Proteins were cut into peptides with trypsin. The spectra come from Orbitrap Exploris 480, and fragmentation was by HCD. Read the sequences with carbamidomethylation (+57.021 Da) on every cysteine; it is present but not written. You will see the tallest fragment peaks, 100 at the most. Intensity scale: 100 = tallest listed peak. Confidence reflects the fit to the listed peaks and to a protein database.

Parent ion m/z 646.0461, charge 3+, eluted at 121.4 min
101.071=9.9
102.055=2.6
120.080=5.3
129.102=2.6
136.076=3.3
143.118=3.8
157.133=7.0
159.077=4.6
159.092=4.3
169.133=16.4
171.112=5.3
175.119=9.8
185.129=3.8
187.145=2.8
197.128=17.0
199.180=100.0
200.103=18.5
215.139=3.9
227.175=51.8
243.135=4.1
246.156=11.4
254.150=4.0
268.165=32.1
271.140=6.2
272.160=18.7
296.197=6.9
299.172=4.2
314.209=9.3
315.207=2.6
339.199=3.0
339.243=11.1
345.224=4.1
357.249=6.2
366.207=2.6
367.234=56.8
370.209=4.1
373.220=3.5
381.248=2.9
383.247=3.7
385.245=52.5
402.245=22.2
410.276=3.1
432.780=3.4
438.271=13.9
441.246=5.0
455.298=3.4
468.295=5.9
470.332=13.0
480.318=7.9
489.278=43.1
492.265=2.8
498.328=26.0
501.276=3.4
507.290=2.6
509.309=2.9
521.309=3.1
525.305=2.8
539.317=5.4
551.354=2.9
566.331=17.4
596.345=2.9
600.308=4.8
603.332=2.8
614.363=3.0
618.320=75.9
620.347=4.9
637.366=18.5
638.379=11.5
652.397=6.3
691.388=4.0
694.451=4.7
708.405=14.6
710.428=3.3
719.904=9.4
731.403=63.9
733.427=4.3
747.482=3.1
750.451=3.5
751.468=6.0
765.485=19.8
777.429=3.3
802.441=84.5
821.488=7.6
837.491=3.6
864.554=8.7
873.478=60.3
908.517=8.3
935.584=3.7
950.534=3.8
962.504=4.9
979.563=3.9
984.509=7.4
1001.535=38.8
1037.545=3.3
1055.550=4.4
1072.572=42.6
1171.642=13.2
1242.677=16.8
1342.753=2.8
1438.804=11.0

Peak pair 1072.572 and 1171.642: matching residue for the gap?
It works out to 99.070, which fits valine (V) (residue mass 99.068).

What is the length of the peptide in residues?
20 residues.

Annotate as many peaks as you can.
199.180,a2+
802.441,y8+
618.320,y6+
731.403,y7+
873.478,y9+
367.234,b4-H2O+
385.245,b4+
227.175,b2+
489.278,y5+
1072.572,y11+
1001.535,y10+
268.165,int PVA
498.328,b5+
402.245,y4+
765.485,b8+
272.160,int ISA
200.103,int AQ
566.331,int PVAVAQ
197.128,int PV
1242.677,y13+
169.133,int PV-CO
438.271,int PVAVA
1171.642,y12+
470.332,a5+
246.156,y2+
1438.804,y15+
101.071,immonium Q
175.119,y1+
719.904,y15++
314.209,b3+
864.554,b9+
480.318,b5-H2O+
984.509,y10-NH3+
157.133,int AI-CO
296.197,b3-H2O+
271.140,int AQA
357.249,a4+
171.112,int VA
600.308,y6-H2O+
694.451,b7+
159.077,int SA
1055.550,y11-NH3+
299.172,int VAQ
243.135,int IE
345.224,y3+
370.209,int AVAQ
254.150,int ISA-H2O
215.139,int IE-CO
185.129,int AI
143.118,int VA-CO
935.584,b10+
501.276,y10++
747.482,b8-H2O+
381.248,int AIPV
492.265,y10-H2O++
102.055,immonium E
366.207,y7++

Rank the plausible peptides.
LISAIPVAVAQAAIESGVAR (99%)
Another precursor seems to contribute: TADVDFLTIGQYLQPTR, charge 3, m/z 646.67; its peaks: y3+ 373.220, y5+ 614.363, y6+ 777.429, y8+ 962.504